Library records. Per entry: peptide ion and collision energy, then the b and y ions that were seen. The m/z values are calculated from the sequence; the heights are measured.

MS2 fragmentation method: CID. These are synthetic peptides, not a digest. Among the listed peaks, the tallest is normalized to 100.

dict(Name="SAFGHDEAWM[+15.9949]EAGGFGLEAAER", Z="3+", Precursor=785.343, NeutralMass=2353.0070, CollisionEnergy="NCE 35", data=[(1462.569, 3.00, "b14"), (1405.548, 4.00, "b13"), (1348.526, 6.00, "b12"), (1277.489, 7.00, "b11"), (1206.575, 8.00, "y12"), (1148.447, 5.00, "b10"), (1098.476, 2.00, "y20++"), (1090.455, 30.00, "b21++"), (1077.532, 15.00, "y11"), (1025.934, 47.00, "b20++"), (1024.942, 2.00, "y19++"), (1006.495, 68.99, "y10"), (1001.411, 16.00, "b9"), (990.415, 54.98, "b19++"), (954.896, 58.98, "b18++"), (949.474, 31.01, "y9"), (927.902, 2.00, "y17++"), (892.452, 25.00, "y8"), (890.375, 58.01, "b17++"), (870.388, 1.00, "y16++"), (833.833, 37.01, "b16++"), (815.332, 11.00, "b8"), (805.867, 68.02, "y15++"), (770.348, 8.00, "y14++"), (745.384, 100.00, "y7"), (744.295, 4.00, "b7"), (731.788, 54.98, "b14++"), (703.278, 35.01, "b13++"), (688.362, 26.00, "y6"), (677.309, 13.00, "y13++"), (674.767, 41.99, "b12++"), (639.248, 34.01, "b11++"), (615.252, 6.00, "b6"), (603.791, 5.00, "y12++"), (575.278, 58.01, "y5"), (539.270, 6.00, "y11++"), (503.751, 6.00, "y10++"), (500.225, 2.00, "b5"), (475.241, 5.00, "y9++"), (446.730, 9.00, "y8++"), (446.236, 29.00, "y4"), (408.170, 1.00, "b8++"), (375.199, 15.00, "y3"), (373.196, 2.00, "y7++"), (304.162, 10.00, "y2")])

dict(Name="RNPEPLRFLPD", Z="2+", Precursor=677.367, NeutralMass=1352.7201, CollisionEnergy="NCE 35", data=[(1197.626, 14.48, "y10"), (1123.637, 6.58, "b9"), (1083.583, 21.06, "y9"), (1010.553, 5.26, "b8"), (986.531, 6.58, "y8"), (863.485, 13.16, "b7"), (857.488, 48.68, "y7"), (760.435, 11.84, "y6"), (707.383, 13.16, "b6"), (647.351, 36.84, "y5"), (610.849, 100.00, "b10++"), (599.317, 40.80, "y10++"), (594.299, 27.64, "b5"), (562.322, 42.11, "b9++"), (542.295, 10.53, "y9++"), (505.780, 15.78, "b8++"), (497.247, 34.20, "b4"), (493.769, 3.95, "y8++"), (491.250, 10.53, "y4"), (432.246, 9.21, "b7++"), (429.248, 14.48, "y7++"), (380.721, 2.63, "y6++"), (368.204, 2.63, "b3"), (354.195, 2.63, "b6++"), (344.182, 5.26, "y3"), (324.179, 2.63, "y5++"), (297.653, 6.58, "b5++"), (271.151, 9.21, "b2"), (231.098, 22.36, "y2")])

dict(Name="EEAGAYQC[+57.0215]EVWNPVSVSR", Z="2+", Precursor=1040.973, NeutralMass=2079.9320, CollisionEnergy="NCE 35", data=[(1906.828, 2.00, "b17"), (1819.796, 6.00, "b16"), (1720.727, 2.00, "b15"), (1694.796, 2.00, "y14"), (1633.695, 11.00, "b14"), (1623.758, 15.00, "y13"), (1534.627, 1.00, "b13"), (1460.695, 22.00, "y12"), (1437.574, 32.01, "b12"), (1332.636, 30.00, "y11"), (1323.531, 25.00, "b11"), (1172.606, 13.00, "y10"), (1137.452, 25.00, "b10"), (976.452, 4.00, "y17++"), (944.495, 77.00, "y8"), (911.931, 24.00, "y16++"), (909.341, 4.00, "b8"), (876.412, 5.00, "y15++"), (812.383, 3.00, "y13++"), (758.416, 79.00, "y7"), (749.310, 5.00, "b7"), (644.373, 100.00, "y6"), (621.251, 3.00, "b6"), (547.320, 2.00, "y5"), (458.188, 2.00, "b5"), (448.251, 25.00, "y4"), (361.219, 5.00, "y3")])

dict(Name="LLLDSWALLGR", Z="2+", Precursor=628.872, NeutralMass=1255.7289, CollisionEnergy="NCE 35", data=[(1143.652, 4.00, "y10"), (1082.625, 5.00, "b10"), (1030.568, 100.00, "y9"), (1025.603, 32.01, "b9"), (917.484, 54.98, "y8"), (912.519, 26.00, "b8"), (802.457, 25.00, "y7"), (799.435, 25.00, "b7"), (728.398, 15.00, "b6"), (715.425, 25.00, "y6"), (572.330, 47.00, "y10++"), (542.318, 18.01, "b5"), (529.346, 54.98, "y5"), (515.788, 34.01, "y9++"), (459.246, 6.00, "y8++"), (458.309, 33.01, "y4"), (455.286, 20.00, "b4"), (358.216, 2.00, "y6++"), (345.224, 36.01, "y3"), (340.259, 9.00, "b3"), (232.140, 29.00, "y2"), (227.175, 23.00, "b2")])

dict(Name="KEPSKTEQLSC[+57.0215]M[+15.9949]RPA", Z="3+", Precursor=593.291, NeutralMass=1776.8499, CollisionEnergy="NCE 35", data=[(978.450, 2.00, "y8"), (850.391, 4.00, "y7"), (825.385, 37.01, "y14++"), (800.415, 1.00, "b7"), (796.382, 4.00, "b13++"), (760.863, 100.00, "y13++"), (737.307, 16.00, "y6"), (712.337, 2.00, "y12++"), (671.372, 1.00, "b6"), (668.821, 2.00, "y11++"), (650.275, 6.00, "y5"), (570.325, 4.00, "b5"), (564.798, 2.00, "b10++"), (521.282, 3.00, "b9++"), (490.244, 3.00, "y4"), (425.699, 1.00, "y7++"), (369.157, 1.00, "y6++"), (343.209, 1.00, "y3"), (258.145, 2.00, "b2")])